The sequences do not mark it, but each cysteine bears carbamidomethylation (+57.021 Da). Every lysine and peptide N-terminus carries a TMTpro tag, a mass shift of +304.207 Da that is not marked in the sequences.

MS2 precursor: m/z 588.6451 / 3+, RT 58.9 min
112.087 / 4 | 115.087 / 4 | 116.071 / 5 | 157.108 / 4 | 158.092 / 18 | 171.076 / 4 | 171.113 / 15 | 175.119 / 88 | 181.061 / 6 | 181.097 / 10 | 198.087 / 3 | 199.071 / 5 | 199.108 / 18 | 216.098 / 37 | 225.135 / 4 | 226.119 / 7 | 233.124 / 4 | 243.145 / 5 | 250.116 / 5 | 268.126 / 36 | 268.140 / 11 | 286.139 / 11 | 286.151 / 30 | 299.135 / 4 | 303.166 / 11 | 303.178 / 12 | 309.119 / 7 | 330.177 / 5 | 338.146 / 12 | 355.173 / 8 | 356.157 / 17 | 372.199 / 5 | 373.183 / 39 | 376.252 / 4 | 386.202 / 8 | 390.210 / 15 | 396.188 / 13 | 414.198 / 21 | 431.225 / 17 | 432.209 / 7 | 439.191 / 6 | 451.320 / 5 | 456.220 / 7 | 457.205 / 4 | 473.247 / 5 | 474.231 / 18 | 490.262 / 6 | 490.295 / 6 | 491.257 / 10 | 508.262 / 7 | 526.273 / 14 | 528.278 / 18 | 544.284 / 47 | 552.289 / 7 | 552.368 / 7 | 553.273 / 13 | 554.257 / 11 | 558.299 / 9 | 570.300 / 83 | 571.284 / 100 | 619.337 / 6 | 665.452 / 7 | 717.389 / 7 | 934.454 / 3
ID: ANENSNIQVLSDR [90%]
Modified residues: only the fixed ones
Chemical formula: C66[13C]7H123N21[15N]2O27
Calculated monoisotopic mass: 1762.9134 Da
Intensity explained: 16%
Backbone bonds with an ion: 7 of 12
Source protein: Pre-mRNA 3'-end-processing factor FIP1 (Fip1l1, Q9D824)
Protein positions: 308-320
Species: Mus musculus
Assignments: 175.119: y1, 158.092: y1-NH3, 717.389: y6, 490.295: b2, 619.337: b3, 490.262: y4, 376.252: b1, 112.087: immonium R-NH3, 157.108: y1-H2O, 934.454: b6

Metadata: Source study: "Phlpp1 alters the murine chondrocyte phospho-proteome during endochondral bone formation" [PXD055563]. This sample is of Mus musculus origin. The digest was prepared with trypsin. Acquired on Orbitrap Fusion Lumos.